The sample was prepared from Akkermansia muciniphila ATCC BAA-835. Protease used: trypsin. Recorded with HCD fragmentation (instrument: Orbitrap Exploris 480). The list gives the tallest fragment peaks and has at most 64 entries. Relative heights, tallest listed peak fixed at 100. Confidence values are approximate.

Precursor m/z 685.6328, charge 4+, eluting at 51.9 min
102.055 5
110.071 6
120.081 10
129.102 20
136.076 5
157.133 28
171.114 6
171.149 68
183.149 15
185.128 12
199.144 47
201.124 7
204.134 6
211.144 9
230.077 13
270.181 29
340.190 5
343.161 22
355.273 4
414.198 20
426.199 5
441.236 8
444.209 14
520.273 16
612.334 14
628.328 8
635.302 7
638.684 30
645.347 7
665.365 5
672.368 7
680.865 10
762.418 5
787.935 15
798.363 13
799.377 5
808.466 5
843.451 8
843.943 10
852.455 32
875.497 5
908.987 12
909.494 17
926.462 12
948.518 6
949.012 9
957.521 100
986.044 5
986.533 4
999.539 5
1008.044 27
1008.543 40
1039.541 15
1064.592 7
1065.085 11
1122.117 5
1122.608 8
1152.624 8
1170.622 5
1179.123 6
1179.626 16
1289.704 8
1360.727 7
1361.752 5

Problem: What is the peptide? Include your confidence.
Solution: VVAINDLTPIETIAHLLKYDSTQGK [99%]

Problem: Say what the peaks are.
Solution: imm E (102.055), imm H (110.071), y1-18 (129.102), imm Y (136.076), int. AI-28 (157.133), int. VA (171.114), a2 (171.149), int. PI-28 (183.149), int. AI (185.128), b2 (199.144), y2 (204.134), int. PI (211.144), int. ND (230.077), b3 (270.181), int. PIE (340.190), int. IND (343.161), int. LLK (355.273), int. AIND (414.198), int. TPIE (441.236), int. NDLT (444.209), y5 (520.273), b6 (612.334), y6 (635.302), y17(3+) (638.684), y11(2+) (645.347), y18(3+) (672.368), y12(2+) (680.865), y14(2+) (787.935), y7 (798.363), b8-18 (808.466), y15-18(2+) (843.451), y15-17(2+) (843.943), y15(2+) (852.455), y16(2+) (908.987), y16(2+)+i (909.494), y8 (926.462), y17-18(2+) (948.518), y17-17(2+) (949.012), y17(2+) (957.521), y18-17(2+) (999.539), y18(2+) (1008.044), y18(2+)+i (1008.543), y9 (1039.541), y19(2+) (1064.592), y19(2+)+i (1065.085), y10 (1152.624), y21-17(2+) (1170.622), y21(2+) (1179.123), y21(2+)+i (1179.626), y12 (1360.727), b13-18 (1361.752)

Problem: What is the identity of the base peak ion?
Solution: Peak m/z 957.521 -> y17(2+): the last 17 residues (PIETIAHLLKYDSTQGK), charge 2+.

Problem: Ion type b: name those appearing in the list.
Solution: b2, b3 and b6.